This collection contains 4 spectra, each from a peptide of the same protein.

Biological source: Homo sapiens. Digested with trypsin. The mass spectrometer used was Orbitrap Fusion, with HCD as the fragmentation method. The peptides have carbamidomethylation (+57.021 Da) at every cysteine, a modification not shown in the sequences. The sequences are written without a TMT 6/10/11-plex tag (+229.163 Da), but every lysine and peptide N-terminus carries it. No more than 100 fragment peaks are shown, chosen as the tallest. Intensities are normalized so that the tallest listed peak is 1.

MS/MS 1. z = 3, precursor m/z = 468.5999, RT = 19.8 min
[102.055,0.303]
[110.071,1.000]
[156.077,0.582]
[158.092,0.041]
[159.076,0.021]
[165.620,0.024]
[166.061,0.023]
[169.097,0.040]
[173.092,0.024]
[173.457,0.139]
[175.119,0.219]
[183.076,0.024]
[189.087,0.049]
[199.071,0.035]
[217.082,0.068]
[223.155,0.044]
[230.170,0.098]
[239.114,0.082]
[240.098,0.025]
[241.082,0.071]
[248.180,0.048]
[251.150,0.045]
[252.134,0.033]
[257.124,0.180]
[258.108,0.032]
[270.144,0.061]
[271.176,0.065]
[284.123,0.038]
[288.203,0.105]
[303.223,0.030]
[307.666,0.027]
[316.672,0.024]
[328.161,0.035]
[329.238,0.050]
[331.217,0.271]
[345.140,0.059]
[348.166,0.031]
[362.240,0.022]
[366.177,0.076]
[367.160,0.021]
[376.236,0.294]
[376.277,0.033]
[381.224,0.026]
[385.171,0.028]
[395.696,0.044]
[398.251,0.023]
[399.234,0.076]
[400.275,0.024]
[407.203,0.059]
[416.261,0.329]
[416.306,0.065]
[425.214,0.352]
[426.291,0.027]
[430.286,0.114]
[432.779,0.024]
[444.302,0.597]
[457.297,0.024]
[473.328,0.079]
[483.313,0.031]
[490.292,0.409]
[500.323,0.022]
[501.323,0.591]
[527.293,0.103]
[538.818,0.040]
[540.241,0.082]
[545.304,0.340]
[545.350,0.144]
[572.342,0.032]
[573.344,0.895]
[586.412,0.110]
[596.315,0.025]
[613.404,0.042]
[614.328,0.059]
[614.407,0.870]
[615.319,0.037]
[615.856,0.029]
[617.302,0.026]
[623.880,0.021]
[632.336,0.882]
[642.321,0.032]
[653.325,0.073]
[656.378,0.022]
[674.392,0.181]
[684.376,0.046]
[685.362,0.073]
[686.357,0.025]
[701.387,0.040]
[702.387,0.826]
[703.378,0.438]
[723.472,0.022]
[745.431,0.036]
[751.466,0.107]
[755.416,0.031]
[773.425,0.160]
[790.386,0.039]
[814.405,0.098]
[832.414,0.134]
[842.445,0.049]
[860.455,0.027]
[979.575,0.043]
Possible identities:
1. VTAIHIDPATH: 0.99
Ion assignments: immonium H (110.071) | y1 (156.077) | whole tag (230.170) | y2-H2O (239.114) | internal-PAT-H2O (252.134) | y2 (257.124) | internal-PAT (270.144) | internal-DPA (284.123) | y3 (328.161) | b1 (329.238) | internal-HID (366.177) | b5++ (376.236) | internal-DPAT (385.171) | y7++ (395.696) | y4-H2O (407.203) | y4 (425.214) | b2 (430.286) | b6++ (432.779) | a3 (473.328) | b3-H2O (483.313) | b7++ (490.292) | b3 (501.323) | b8++ (538.818) | y5 (540.241) | a4 (586.412) | b4 (614.407) | b10-H2O++ (615.856) | y6 (653.325) | a5 (723.472) | b5 (751.466) | y7 (790.386) | b7 (979.575)

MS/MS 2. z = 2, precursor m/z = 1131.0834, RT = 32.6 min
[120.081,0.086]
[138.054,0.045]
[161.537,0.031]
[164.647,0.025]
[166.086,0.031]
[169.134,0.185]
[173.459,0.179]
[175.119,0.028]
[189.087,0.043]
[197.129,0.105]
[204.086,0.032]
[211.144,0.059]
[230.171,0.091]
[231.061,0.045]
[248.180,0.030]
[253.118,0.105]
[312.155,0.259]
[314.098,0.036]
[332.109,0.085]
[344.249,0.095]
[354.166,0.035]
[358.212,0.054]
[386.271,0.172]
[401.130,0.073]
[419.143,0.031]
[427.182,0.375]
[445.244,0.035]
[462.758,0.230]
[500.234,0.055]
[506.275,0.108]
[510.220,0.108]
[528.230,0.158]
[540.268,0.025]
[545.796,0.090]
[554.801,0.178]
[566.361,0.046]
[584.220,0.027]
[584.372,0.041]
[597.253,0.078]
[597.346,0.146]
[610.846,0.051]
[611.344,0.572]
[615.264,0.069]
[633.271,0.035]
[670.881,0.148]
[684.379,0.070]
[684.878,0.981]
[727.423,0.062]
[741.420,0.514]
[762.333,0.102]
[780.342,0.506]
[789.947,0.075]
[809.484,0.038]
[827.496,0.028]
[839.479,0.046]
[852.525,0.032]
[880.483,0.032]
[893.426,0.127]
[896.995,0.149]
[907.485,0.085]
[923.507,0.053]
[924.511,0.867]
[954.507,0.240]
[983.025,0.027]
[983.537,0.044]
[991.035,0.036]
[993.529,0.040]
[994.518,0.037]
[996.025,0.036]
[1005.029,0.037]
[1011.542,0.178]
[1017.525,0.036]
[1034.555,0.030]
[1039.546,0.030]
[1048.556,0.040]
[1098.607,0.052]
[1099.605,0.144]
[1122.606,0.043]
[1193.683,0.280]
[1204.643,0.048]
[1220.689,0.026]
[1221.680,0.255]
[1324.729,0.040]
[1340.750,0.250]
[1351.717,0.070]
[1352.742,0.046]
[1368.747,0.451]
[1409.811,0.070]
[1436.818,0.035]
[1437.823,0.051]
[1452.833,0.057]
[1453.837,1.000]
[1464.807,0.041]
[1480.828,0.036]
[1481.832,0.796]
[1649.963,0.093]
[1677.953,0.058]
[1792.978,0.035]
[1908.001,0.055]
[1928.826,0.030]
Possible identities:
1. RPTPQDSPIFLPVDDTSF: 0.99
Ion assignments: immonium F (120.081) | y1 (166.086) | internal-PV-CO (169.134) | internal-TS (189.087) | internal-PV (197.129) | internal-PI (211.144) | whole tag (230.171) | internal-DD (231.061) | y2 (253.118) | internal-PVD (312.155) | internal-DDT-H2O (314.098) | internal-DDT (332.109) | y3 (354.166) | internal-PIF (358.212) | b1 (386.271) | internal-DDTS (419.143) | internal-PVDD (427.182) | internal-SPIF (445.244) | internal-PVDDT (528.230) | b3-H2O (566.361) | y5 (584.220) | b3 (584.372) | b9++ (611.344) | internal-PVDDTS (615.264) | b10++ (684.878) | b11++ (741.420) | y7-H2O (762.333) | y7 (780.342) | b12++ (789.947) | b5 (809.484) | b13++ (839.479) | y8 (893.426) | b14++ (896.995) | b6-NH3 (907.485) | b6 (924.511) | b15++ (954.507) | b7-H2O (993.529) | b7-NH3 (994.518) | b16-H2O++ (996.025) | b16++ (1005.029) | b7 (1011.542) | b17-H2O++ (1039.546) | b17++ (1048.556) | a9 (1193.683) | b9-NH3 (1204.643) | b9 (1221.680) | a10 (1340.750) | b10-NH3 (1351.717) | b10 (1368.747) | a11 (1453.837) | b11-NH3 (1464.807) | b11 (1481.832) | a13 (1649.963) | b13 (1677.953) | b14 (1792.978) | b15 (1908.001)

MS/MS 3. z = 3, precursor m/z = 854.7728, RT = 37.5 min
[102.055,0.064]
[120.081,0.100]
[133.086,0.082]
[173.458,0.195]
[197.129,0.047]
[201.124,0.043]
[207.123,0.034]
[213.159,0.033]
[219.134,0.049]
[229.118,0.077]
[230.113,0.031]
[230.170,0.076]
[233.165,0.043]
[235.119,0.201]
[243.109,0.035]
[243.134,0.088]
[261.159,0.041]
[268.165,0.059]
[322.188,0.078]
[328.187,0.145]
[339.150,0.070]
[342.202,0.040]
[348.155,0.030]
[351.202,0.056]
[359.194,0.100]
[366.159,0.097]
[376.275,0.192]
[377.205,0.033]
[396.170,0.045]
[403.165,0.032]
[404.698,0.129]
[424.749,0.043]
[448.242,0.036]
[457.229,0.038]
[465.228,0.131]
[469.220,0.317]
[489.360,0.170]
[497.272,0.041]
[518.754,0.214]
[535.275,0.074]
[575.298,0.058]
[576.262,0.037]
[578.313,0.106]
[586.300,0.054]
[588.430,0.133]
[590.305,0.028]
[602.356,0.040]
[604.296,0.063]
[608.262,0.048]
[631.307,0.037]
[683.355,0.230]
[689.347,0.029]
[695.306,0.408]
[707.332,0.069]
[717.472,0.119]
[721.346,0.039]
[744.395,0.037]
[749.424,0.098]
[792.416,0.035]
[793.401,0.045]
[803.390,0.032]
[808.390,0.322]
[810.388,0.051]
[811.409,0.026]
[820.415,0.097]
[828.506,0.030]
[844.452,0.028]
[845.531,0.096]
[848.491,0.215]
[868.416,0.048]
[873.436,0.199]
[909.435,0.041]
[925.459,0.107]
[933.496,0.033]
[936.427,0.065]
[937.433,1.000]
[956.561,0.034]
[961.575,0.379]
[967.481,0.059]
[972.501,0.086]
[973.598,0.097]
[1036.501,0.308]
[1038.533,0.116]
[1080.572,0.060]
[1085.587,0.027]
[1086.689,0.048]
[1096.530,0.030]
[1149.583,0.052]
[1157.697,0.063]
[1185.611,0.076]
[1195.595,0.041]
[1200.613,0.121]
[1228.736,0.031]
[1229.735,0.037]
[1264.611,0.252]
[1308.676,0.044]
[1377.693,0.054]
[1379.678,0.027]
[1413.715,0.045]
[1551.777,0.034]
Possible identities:
1. M(ox)ASCLEVLDLFLNQPHMVLS: 0.99
Ion assignments: immonium E (102.055) | immonium F (120.081) | y2-H2O (201.124) | y2 (219.134) | whole tag (230.170) | internal-VLD (328.187) | internal-LEV (342.202) | internal-PHM (366.159) | b1 (377.205) | internal-CLE (403.165) | b2 (448.242) | internal-EVLD (457.229) | internal-PHMV (465.228) | b3 (535.275) | internal-PHMVL (578.313) | y5 (586.300) | b4-CH4SO (631.307) | y6 (683.355) | b4 (695.306) | b5-CH4SO (744.395) | y7-H2O (793.401) | b5 (808.390) | y7 (811.409) | b6-CH4SO (873.436) | a6 (909.435) | y8 (925.459) | b6 (937.433) | b7-CH4SO (972.501) | b7 (1036.501) | y9 (1038.533) | b8-CH4SO (1085.587) | b8 (1149.583) | y10 (1185.611) | b9-CH4SO (1200.613) | b9 (1264.611) | b10 (1377.693) | y12 (1413.715)

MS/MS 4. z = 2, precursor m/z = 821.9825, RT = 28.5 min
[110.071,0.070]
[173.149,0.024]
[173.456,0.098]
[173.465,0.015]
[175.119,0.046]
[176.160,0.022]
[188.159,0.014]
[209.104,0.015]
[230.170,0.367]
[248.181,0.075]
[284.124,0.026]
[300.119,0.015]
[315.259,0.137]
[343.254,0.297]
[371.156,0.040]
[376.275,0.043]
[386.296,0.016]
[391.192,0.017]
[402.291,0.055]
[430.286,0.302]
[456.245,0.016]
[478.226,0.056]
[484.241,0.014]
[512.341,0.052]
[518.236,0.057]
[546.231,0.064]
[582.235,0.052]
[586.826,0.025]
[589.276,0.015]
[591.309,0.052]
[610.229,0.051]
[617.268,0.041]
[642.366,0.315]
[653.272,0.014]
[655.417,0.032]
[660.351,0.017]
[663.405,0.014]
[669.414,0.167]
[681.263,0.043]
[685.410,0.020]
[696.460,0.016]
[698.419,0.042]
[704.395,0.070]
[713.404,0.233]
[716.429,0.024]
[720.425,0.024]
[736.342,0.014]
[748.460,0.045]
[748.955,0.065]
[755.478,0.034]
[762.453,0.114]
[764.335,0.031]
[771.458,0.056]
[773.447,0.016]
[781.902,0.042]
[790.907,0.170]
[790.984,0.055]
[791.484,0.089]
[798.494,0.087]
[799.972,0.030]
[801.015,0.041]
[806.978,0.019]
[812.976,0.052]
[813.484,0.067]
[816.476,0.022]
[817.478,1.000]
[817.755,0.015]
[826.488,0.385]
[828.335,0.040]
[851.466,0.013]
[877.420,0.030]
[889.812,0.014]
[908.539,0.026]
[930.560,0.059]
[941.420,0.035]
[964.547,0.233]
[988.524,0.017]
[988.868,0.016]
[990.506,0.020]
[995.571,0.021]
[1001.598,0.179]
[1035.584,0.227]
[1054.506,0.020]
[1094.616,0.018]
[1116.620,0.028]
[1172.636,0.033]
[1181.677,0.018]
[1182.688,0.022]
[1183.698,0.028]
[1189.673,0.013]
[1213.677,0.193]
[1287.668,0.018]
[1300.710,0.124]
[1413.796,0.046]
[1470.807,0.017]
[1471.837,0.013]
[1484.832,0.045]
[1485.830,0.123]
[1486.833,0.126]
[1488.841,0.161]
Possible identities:
1. LSPDAIPGKWT: 0.99
Ion assignments: whole tag (230.170) | internal-PDA (284.124) | internal-SPD (300.119) | a1 (315.259) | b1 (343.254) | internal-SPDA (371.156) | a2 (402.291) | b2 (430.286) | internal-PGK (512.341) | b4 (642.366) | y3 (663.405) | b9++ (669.414) | a5 (685.410) | internal-PGKW (698.419) | b5 (713.404) | y4 (720.425) | b10++ (762.453) | a6 (798.494) | prec-H2O++ (812.976) | prec-H2O++ iso1 (813.484) | y5 (817.478) | b6 (826.488) | y6 (930.560) | y7 (1001.598) | y8 (1116.620) | y9 (1213.677) | y10 (1300.710)

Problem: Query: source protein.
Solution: Fatty acid synthase (FASN, P49327).